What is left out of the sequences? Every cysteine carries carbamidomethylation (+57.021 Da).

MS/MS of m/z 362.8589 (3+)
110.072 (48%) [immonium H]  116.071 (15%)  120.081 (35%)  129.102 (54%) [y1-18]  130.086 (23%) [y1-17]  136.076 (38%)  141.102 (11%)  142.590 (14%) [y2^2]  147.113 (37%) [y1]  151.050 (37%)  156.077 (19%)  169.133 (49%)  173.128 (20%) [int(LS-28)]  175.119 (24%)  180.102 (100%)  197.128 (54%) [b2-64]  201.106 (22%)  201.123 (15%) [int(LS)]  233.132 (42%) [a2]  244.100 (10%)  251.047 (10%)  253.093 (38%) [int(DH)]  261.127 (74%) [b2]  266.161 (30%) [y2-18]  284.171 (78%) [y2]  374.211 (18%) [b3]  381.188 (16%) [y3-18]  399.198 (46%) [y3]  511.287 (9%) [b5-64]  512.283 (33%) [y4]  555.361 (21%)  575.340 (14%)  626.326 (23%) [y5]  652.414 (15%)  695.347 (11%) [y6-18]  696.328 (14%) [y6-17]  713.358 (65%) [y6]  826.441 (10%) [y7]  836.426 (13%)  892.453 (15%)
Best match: LM(+15.99)LSNLDHK [99%]
PTMs: oxidation on M2 | Chemical formula: C46H79N13O15S | Precursor error: +0.9 ppm | Share of listed intensity explained: 63% | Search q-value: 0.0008

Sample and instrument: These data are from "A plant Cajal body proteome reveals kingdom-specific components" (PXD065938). Taxonomy: Nicotiana benthamiana. Experimental condition: material: leaf; extract: streptavidin-enriched biotinylated proteins; treatment: biotin labelling; method: Q Exactive HF, top7; pooled peak list. The sample was digested using trypsin. These are deconvoluted peaks, so an ion of higher charge, the precursor included, can appear at its 1+ m/z.